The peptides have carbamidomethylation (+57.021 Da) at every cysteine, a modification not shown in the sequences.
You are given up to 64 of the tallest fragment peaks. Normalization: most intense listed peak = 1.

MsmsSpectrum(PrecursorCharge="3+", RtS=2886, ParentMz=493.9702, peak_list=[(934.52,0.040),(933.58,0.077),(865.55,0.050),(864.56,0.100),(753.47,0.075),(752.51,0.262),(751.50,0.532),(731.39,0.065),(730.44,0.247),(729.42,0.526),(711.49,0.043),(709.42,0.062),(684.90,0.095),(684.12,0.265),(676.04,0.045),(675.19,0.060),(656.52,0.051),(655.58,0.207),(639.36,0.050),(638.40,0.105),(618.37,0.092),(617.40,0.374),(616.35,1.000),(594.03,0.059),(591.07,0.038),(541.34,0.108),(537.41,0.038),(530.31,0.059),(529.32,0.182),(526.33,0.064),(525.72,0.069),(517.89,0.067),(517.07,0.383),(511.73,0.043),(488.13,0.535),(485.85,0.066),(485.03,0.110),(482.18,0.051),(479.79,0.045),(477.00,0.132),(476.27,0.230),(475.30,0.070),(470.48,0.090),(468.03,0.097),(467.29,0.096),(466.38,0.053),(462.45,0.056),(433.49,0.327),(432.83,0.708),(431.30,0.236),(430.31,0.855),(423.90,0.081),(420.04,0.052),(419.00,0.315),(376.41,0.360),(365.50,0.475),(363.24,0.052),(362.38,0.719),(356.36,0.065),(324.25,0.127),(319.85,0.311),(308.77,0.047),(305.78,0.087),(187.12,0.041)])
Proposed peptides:
#1 VKASVEHISRILK (moderate, 75%)
#2 anything else (very weak, 25%)
Neutral mass: 1478.889 Da
Matched peaks: 187.12 y3^2 | 308.77 y5^2 | 365.50 y6^2 or y9^3 | 376.41 b7^2 | 423.90 b8-18^2 | 432.83 b8^2 | 467.29 b5-18 or b9-18^2 | 476.27 b9^2 | 488.13 prec-18^3 | 529.32 y4 | 530.31 y4 isotope | 616.35 y5 | 617.40 y5 isotope | 729.42 y6 | 730.44 y6 isotope | 751.50 b7 | 752.51 b7 isotope | 864.56 b8 | 865.55 b8 isotope

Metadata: How were the spectra acquired? On Orbitrap Fusion ETD, using CID. MS2 resolution: low (0.5 m/z tolerance). These are synthetic peptides, not a digest.